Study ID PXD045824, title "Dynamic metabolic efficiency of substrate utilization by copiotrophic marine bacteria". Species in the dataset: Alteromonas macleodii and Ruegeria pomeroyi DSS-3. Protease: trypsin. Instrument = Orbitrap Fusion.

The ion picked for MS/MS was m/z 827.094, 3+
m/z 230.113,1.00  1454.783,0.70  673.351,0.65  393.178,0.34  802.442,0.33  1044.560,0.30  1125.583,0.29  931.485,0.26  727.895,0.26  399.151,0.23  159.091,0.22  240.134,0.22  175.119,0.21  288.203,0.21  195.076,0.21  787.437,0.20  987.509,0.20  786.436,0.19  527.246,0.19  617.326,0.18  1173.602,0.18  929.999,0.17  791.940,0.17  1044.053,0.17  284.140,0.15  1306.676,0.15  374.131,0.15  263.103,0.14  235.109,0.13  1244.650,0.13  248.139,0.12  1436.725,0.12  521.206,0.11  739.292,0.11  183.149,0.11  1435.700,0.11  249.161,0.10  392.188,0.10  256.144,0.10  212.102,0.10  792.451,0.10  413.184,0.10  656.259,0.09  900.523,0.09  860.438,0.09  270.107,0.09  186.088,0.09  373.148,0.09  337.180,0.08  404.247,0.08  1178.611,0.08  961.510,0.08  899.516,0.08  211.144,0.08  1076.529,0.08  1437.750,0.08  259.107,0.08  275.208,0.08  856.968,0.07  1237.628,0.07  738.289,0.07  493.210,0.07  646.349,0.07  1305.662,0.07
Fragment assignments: 175.12: y1 +R; 288.20: y2 +L; 617.33: y5 +AEE; 802.44: y7 +GK; 931.49: y8 +E; 1044.56: y9 +I; 1173.60: y10 +E; 1244.65: y11 +A; 1454.78: y13 +PL; 727.90: y13^2+; 791.94: y14^2+ +K; 930.00: y16^2+ +FE; 987.51: y17^2+ +D; 1044.05: y18^2+ +L; 1125.58: y19^2+ +Y; 230.11: b2 +TQ; 393.18: b3 +Y; 1306.68: b11; 1435.70: b12 +E; 1437.75: y13-NH3; 212.10: b2-H2O; 183.15: internal-PL-CO; 211.14: internal-PL; 235.11: internal-DF-CO; 263.10: internal-DF
Sequence: TQYLDFEKPLAEIEGKAEELR (0.99)
Modified residues: none
Calculated monoisotopic mass: 2478.2642 Da
Bond coverage: 14 of 20
Precursor neutral mass: 2478.260 Da
Stretches of unproven order: T1-Q2, F6-E7, P9-L10, G15-K16, A17-E19